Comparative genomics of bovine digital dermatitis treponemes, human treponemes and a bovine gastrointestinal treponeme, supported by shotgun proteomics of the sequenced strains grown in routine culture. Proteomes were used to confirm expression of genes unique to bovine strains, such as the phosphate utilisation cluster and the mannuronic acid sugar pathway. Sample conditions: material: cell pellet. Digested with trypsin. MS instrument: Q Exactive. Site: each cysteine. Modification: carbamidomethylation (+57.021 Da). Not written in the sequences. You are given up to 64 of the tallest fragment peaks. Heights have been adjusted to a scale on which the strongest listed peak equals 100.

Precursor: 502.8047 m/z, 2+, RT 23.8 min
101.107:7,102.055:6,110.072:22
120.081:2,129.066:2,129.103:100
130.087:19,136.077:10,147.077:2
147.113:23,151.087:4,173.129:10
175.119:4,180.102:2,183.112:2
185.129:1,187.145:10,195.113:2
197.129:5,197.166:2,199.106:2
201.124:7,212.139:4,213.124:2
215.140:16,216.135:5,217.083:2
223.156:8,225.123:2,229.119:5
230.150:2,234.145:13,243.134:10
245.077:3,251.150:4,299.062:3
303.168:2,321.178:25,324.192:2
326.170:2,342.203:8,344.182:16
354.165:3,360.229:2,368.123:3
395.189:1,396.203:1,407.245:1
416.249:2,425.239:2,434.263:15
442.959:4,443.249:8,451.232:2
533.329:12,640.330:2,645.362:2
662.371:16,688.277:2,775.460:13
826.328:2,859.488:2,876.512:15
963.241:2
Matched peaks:
147.113	y1 +K
234.145	y2 +S
321.178	y3 +S
434.263	y4 +L
533.329	y5 +V
662.371	y6 +E
775.460	y7 +I
876.512	y8 +T
230.150	b2 +KT
129.103	y1-H2O
130.087	y1-NH3
216.135	y2-H2O
303.168	y3-H2O
416.249	y4-H2O
859.488	y8-NH3
212.139	b2-H2O
213.124	b2-NH3
101.107	a1
324.192	int. IEV-H2O
326.170	int. TIE-H2O
342.203	int. IEV
344.182	int. TIE
443.249	int. TIEV
102.055	immonium E
Suggested sequence: KTIEVLSSK 99%
Elemental formula: C44H81N11O15 | Error: +3.5 ppm | Share of listed intensity explained: 65% | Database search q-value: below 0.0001 | Order not fixed by the main ion series: none